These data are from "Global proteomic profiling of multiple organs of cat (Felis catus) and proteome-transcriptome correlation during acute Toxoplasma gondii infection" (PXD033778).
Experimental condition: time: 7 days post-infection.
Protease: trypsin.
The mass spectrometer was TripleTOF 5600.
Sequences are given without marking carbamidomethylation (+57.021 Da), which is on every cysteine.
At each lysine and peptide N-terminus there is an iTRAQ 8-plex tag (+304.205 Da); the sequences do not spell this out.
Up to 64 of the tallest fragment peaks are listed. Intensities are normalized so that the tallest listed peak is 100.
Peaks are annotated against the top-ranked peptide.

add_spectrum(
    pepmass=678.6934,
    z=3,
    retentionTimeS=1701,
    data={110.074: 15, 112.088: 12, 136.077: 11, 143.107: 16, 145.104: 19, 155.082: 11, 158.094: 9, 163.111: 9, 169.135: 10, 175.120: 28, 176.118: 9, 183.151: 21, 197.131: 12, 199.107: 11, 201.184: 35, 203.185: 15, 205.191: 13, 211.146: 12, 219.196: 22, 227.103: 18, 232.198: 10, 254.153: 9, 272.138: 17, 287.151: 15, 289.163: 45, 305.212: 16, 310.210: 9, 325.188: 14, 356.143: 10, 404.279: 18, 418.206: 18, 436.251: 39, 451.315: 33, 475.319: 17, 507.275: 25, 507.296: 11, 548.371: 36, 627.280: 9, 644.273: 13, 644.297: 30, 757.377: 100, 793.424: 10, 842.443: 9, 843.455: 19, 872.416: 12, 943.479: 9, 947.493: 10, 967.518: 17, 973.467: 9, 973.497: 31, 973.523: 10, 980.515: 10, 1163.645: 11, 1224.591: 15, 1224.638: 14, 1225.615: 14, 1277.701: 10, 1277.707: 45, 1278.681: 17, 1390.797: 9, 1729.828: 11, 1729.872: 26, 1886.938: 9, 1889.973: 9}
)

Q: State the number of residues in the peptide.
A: The peptide is 15 residues long.

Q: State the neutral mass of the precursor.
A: (m/z − 1.00728) × 3 = 2033.058 Da.

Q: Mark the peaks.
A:
y6: 757.377
y2: 289.163
b1: 436.251
y5: 644.297
y1: 175.120
y3: 418.206
y2-NH3: 272.138
intact tag: 305.212
y11: 1224.638
y7: 872.416
immonium R-NH3: 112.088
b2: 507.296
b4-NH3: 793.424
b6-NH3: 947.493
b9: 1277.701
b10: 1390.797
y1-NH3: 158.094
y5-NH3: 627.280
internal PGV: 254.153

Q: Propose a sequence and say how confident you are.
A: MAFRPGVVDLPEENR - high, 99%

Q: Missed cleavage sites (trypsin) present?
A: No, none.

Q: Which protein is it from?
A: RAD21 cohesin complex component (RAD21, A0ABI7XR14), residues 87 to 101.

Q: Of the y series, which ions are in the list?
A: y1, y2, y3, y5, y6, y7 and y11.

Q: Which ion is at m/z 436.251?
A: m/z 436.251 is due to b1, that is, the first residue (M), charge 1+.